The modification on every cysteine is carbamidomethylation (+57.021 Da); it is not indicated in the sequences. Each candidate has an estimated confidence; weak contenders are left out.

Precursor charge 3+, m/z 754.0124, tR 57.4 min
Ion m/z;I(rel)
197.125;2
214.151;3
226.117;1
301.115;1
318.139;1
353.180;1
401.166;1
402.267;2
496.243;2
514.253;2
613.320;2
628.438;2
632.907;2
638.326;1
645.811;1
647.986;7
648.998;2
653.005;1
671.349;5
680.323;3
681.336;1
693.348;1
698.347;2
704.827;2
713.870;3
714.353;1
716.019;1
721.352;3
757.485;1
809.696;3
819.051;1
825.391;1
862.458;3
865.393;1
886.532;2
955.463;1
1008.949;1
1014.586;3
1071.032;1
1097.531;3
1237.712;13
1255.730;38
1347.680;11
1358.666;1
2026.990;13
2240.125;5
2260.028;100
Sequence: DKYDTMFYVDDAHGEGVLGK
Est. probability: 60%
Competing matches: something unlisted 40%
Observed mass: 2259.015 Da
What each peak is:
b2-H2O: 226.117
y13 2+: 680.323
y18 2+: 1008.949
y11: 1097.531
precursor: 2260.028

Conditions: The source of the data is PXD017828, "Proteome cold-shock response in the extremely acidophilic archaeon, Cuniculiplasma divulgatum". Biological source: Cuniculiplasma divulgatum. Recorded for this sample: strain: S5 (JCM 30642T); material: cells; medium: modified DSMZ medium 88. The digesting enzyme was trypsin.